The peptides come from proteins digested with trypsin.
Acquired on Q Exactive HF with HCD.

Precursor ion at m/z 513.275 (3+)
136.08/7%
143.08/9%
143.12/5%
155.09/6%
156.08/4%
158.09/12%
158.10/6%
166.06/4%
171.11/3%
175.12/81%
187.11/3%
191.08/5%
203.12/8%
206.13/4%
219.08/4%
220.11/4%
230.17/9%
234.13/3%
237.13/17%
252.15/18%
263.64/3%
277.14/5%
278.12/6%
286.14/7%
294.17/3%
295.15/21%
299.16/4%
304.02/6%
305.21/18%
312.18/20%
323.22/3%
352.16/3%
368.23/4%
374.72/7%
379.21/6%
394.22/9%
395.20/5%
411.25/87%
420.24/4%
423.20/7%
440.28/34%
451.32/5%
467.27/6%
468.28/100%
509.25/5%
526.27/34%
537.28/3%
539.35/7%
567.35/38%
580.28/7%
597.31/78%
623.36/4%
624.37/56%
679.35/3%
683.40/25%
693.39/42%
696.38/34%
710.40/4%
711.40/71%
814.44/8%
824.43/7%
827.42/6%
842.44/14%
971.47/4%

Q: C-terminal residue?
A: It is arginine (R).

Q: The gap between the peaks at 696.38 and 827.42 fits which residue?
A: Spacing 131.04 -> methionine (M), residue mass 131.04.

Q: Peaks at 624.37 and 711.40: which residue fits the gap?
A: With a residue mass of 87.03, serine (S) matches the gap of 87.03.

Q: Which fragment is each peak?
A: 175.12 = y1+, 312.18 = y2+, 411.25 = y3+, 206.13 = y3++, 526.27 = y4+, 263.64 = y4++, 597.31 = y5+, 299.16 = y5++, 696.38 = y6+, 827.42 = y7+, 971.47 = y9+, 468.28 = b1+, 567.35 = b2+, 624.37 = b3+, 711.40 = b4+, 842.44 = b5+, 158.09 = y1-NH3+, 294.17 = y2-H2O+, 295.15 = y2-NH3+, 394.22 = y3-NH3+, 509.25 = y4-NH3+, 580.28 = y5-NH3+, 679.35 = y6-NH3+, 693.39 = b4-H2O+, 824.43 = b5-H2O+, 440.28 = a1+, 539.35 = a2+, 683.40 = a4+, 814.44 = a5+, 143.12 = internal-VA-CO, 171.11 = internal-VA, 191.08 = internal-SM-CO, 219.08 = internal-SM, 237.13 = internal-VH, 286.14 = internal-VAD, 352.16 = internal-DVH, 423.20 = internal-ADVH, 136.08 = imm. Y, 305.21 = cleaved tag

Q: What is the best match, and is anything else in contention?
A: (tmtpro)-YVGSMVADVHR
How sure: 0.99